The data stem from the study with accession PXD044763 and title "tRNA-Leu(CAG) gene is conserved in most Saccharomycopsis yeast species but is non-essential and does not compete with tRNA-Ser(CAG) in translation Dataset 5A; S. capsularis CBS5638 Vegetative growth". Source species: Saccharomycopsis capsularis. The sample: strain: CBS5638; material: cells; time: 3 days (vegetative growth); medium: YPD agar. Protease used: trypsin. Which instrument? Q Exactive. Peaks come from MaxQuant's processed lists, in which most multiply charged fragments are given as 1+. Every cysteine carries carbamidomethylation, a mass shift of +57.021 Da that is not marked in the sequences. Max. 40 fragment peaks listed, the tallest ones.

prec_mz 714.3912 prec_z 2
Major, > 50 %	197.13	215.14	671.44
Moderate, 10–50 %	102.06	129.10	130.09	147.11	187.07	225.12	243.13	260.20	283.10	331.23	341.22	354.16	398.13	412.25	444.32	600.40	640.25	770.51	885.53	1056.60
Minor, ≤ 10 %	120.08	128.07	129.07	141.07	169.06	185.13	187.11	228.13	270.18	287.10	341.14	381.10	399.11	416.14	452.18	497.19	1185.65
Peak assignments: 147.11 is y(1), 260.20 is y(2), 331.23 is y(3), 444.32 is y(4), 600.40 is y(6), 671.44 is y(7), 770.51 is y(8), 885.53 is y(9), 1056.60 is y(11), 1185.65 is y(12), 243.13 is b(2), 129.10 is y(1)-H2O, 130.09 is y(1)-NH3, 225.12 is b(2)-H2O, 354.16 is b(3)-H2O, 640.25 is b(6)-H2O, 102.06 is a(1), 215.14 is a(2), 129.07 is int AG, 169.06 is int EG-H2O, 185.13 is int LA, 187.07 is int EG, 228.13 is int VAG, 270.18 is int GVL, 287.10 is int GND, 341.22 is int AGVL, 416.14 is int EGND
Ranking:
- ELEGNDVAGVLAIK, confident
Modified residues: none | Intensity explained: 77% | Backbone bonds with an ion: 10 of 13 | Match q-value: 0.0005 | From protein: Acetyl-coenzyme A synthetase (DASC09_024030, A0AAV5QJX0) | Residues whose order the peaks leave open: E1-L2, G4-N5, G9-V10